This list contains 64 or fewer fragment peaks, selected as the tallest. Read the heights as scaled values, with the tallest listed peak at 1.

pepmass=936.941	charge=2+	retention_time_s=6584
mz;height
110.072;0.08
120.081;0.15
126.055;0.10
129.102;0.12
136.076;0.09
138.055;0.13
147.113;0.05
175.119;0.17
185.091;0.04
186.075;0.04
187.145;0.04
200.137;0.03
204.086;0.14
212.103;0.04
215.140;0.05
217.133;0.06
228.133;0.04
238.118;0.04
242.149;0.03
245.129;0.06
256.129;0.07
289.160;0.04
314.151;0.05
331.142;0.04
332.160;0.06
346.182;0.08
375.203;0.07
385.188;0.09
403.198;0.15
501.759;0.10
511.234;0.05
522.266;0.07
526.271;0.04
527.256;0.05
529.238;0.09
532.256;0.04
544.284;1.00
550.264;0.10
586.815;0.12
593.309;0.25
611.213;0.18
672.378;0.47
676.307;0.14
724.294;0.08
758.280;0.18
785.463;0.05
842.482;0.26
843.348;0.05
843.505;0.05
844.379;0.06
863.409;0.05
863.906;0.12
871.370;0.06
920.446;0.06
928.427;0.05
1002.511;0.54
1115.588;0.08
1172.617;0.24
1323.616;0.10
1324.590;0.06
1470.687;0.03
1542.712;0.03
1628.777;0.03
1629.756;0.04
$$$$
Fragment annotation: 175.119 is y1, 289.160 is y2, 346.182 is y3, 544.284 is y5, 672.378 is y6, 785.463 is y7, 842.482 is y8, 1002.511 is y9, 501.759 is y9++, 1115.588 is y10, 1172.617 is y11, 586.815 is y11++, 1323.616 is y12, 1470.687 is y13, 1628.777 is y15, 863.409 is y16++, 245.129 is b2, 332.160 is b3, 403.198 is b4, 550.264 is b5, 758.280 is b7, 871.370 is b8, 526.271 is y5-H2O, 527.256 is y5-NH3, 314.151 is b3-H2O, 385.188 is b4-H2O, 532.256 is b5-H2O, 217.133 is a2, 375.203 is a4, 928.427 is p-NH3++, 185.091 is internal PS, 238.118 is internal PSA-H2O, 256.129 is internal PSA, 331.142 is internal GIC(cam), 611.213 is internal PSAFC(triox)G, 120.081 is imm F
Sequence: FPSAFC(triox)GIC(cam)GLKPTGNR (90%)
Modifications: trioxidation on C6 and carbamidomethylation on C9
Formula: C80H125N23O25S2
Matched intensity: 70%
Cleavages seen: 15 of 16

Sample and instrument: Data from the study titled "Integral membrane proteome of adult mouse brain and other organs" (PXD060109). Taxon: Mus musculus. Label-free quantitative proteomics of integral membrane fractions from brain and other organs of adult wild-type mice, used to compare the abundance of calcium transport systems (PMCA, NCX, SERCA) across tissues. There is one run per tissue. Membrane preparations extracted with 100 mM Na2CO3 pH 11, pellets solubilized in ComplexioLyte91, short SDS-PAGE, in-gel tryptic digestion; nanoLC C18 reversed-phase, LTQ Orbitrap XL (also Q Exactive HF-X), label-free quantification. The sample: genotype: wild type; material: intestine; extract: integral membrane fraction (carbonate-extracted); time: adult. The digestion used trypsin.